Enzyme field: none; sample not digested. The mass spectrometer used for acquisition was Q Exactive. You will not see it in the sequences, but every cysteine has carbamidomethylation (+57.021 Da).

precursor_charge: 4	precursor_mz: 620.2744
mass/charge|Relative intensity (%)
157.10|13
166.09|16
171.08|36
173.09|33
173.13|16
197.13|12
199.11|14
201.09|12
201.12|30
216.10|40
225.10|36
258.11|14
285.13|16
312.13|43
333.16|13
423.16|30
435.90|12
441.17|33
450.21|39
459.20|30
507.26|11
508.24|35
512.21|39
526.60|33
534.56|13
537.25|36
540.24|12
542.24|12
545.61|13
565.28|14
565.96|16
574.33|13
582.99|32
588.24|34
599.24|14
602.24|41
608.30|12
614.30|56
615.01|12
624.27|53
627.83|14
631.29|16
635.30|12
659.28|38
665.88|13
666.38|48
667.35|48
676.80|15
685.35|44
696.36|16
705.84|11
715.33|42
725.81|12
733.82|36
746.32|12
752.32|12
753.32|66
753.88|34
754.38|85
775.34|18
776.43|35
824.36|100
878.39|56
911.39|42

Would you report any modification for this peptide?
Modifications to report: none.

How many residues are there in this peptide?
Residues: 22.

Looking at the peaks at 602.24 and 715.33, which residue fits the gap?
The observed gap, 113.09, agrees with the residue mass of leucine or isoleucine (L/I), 113.08.

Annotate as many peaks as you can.
y1 +F 166.09, y3 +HF 450.21, y4 +S 537.25, y5 +S 624.27, y6 +E 753.32, y7 +A 824.36, y8 +S 911.39, b5 602.24, b6 +L 715.33, b7 +Y 878.39, b12++ 676.80, b13++ +N 733.82, b14-H2O++ 775.34, a2 216.10, internal SSH 312.13, internal ESSH 441.17, internal SSHF 459.20

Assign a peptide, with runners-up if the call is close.
NEKDDLYKDSSGNTSAESSHFF (firm, 99%)

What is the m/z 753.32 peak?
Assignment for m/z 753.32: y6, i.e. the last 6 residues (ESSHFF), charge 1+.